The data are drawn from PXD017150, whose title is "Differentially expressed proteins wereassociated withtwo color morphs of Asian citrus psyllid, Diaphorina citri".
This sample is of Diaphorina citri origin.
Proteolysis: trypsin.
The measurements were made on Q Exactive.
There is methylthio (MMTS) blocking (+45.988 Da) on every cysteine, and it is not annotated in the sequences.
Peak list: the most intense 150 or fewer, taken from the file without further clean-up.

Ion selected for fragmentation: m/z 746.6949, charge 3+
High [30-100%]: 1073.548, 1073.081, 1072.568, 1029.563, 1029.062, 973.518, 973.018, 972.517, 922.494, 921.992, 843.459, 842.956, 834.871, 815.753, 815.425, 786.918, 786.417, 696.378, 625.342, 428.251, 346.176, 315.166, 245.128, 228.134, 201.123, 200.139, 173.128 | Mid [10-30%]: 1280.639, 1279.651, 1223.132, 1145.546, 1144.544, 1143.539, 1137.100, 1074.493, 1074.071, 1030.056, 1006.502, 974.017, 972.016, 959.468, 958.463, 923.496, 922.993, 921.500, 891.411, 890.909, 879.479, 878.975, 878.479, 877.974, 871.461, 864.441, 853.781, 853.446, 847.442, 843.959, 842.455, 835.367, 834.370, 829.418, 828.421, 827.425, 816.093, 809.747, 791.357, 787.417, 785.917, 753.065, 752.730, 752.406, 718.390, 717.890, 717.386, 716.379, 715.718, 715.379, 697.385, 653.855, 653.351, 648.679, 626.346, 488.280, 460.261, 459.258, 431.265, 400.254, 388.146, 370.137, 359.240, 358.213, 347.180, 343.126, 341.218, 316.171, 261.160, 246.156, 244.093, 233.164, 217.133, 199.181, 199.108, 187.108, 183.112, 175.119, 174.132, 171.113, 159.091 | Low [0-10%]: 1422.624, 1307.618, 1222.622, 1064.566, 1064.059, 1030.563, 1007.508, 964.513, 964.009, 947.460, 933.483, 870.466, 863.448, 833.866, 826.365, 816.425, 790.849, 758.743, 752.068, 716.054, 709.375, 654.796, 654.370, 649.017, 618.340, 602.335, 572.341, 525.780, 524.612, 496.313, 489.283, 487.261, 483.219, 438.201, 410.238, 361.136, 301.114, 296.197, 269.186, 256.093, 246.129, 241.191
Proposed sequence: TPFLLSGTDYANMMAHELAR 99%
Modifications: none
Formula: C98H152N26O30S2
Precursor error: +0.9 ppm
Bond coverage: 13 of 19
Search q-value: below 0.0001
From protein: acetyl-CoA C-acyltransferase (LOC103511957, A0A1S3D5P3)
Residues: 57-76
Taxon: Diaphorina citri
Precursor neutral mass: 2237.063 Da
Order not fixed by the main ion series: T1-P2, S6-Y10, A11-N12
Fragment matches:
a2: 171.113
y1: 175.119
b2: 199.108
y2: 246.156
b3: 346.176
b3 13C: 347.180
y3: 359.240
a4: 431.265
b4: 459.258
b4 13C: 460.261
y4: 488.280
y4 13C: 489.283
b5: 572.341
y5: 625.342
y5 13C: 626.346
y6: 696.378
y6 13C: 697.385
y7: 827.425
y15^2: 833.866
y8: 958.463
y8 13C: 959.468
y10: 1143.539
y10 13C: 1144.544
y10 13C2: 1145.546